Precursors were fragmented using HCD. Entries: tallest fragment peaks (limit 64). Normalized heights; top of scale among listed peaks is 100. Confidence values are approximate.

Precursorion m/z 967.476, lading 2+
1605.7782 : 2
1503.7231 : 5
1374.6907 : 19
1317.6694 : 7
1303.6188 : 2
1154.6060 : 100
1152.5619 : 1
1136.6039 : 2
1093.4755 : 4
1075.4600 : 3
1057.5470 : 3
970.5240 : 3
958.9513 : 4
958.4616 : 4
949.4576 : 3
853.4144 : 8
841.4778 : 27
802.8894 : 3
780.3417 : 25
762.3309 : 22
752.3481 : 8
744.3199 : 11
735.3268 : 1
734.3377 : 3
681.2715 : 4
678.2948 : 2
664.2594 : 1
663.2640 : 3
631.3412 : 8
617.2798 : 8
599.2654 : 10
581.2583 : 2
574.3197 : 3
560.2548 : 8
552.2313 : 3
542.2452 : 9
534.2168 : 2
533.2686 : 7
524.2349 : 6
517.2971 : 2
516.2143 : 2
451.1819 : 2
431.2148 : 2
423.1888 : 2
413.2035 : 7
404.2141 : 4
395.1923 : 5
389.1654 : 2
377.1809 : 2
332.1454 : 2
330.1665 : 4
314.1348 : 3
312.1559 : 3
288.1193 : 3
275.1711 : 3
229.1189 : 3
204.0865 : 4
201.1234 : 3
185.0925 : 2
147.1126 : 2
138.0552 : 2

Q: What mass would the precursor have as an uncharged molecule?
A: 1932.937 Da, the result of (m/z minus 1.00728) times 2.

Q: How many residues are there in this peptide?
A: Its length is 18 residues.

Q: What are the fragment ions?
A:
- 147.1126: y1
- 185.0925: int PS
- 201.1234: a2
- 229.1189: b2
- 275.1711: y2
- 288.1193: int TEG
- 312.1559: b3-H2O
- 314.1348: int PSE
- 330.1665: b3
- 332.1454: int TTE
- 389.1654: int TTEG
- 404.2141: y3
- 413.2035: b4-H2O
- 431.2148: b4
- 451.1819: int TEGY
- 517.2971: y4
- 542.2452: b5-H2O
- 560.2548: b5
- 574.3197: y5
- 599.2654: b6-H2O
- 617.2798: b6
- 631.3412: y6
- 752.3481: a7
- 762.3309: b7-H2O
- 780.3417: b7
- 802.8894: y15^2
- 841.4778: y8
- 853.4144: y16^2
- 958.4616: precursor-H2O^2
- 958.9513: precursor-NH3^2
- 970.5240: y9
- 1057.5470: y10
- 1075.4600: b10-H2O
- 1093.4755: b10
- 1136.6039: y11-H2O
- 1154.6060: y11
- 1303.6188: b12
- 1317.6694: y12
- 1374.6907: y13
- 1503.7231: y14

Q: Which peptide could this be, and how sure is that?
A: EVTTEGYPSEPLGGLEQK [0.99]

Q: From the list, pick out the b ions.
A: b2, b3, b4, b5, b6, b7, b10 and b12.

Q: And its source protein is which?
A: Protein FAM234B (FAM234B, A2RU67), residues 76 to 93.

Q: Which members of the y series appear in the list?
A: y1, y2, y3, y4, y5, y6, y8, y9, y10, y11, y12, y13, y14, y15 and y16.